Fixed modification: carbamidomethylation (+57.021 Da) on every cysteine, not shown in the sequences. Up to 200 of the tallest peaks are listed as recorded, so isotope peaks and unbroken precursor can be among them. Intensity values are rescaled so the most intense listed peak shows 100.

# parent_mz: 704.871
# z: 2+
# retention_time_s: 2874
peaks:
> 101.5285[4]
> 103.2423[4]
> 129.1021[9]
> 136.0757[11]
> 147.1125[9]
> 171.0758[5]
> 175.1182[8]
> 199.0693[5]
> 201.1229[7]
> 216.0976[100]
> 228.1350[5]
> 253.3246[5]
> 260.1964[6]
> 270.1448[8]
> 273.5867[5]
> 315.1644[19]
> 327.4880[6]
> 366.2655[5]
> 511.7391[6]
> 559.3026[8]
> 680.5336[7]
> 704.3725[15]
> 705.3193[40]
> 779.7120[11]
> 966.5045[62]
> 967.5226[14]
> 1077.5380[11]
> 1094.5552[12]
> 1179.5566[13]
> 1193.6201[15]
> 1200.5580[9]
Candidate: TNVQSDELYVIK - fairly confident
Calculated mass: 1407.7246 Da
Matched intensity: 60%
Bond coverage: 5 of 11
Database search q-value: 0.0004
Source protein: Alpha-type protein kinase domain-containing protein (GSPATT00019117001, A0DPG8)
Precursor neutral mass: 1407.727 Da
Explained peaks: 129.1021: y1-H2O+, 136.0757: Y immonium, 147.1125: y1+, 199.0693: b2-NH3+, 216.0976: b2+, 228.1350: internal VQ, 260.1964: y2+, 315.1644: b3+, 966.5045: y8+, 1077.5380: y9-NH3+, 1094.5552: y9+, 1193.6201: y10+

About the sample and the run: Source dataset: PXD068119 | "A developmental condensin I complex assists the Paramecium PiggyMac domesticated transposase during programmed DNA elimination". The sample was taken from Paramecium tetraurelia. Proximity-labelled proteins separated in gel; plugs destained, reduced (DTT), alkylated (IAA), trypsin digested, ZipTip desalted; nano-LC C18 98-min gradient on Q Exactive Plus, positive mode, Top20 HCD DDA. Enzyme: trypsin.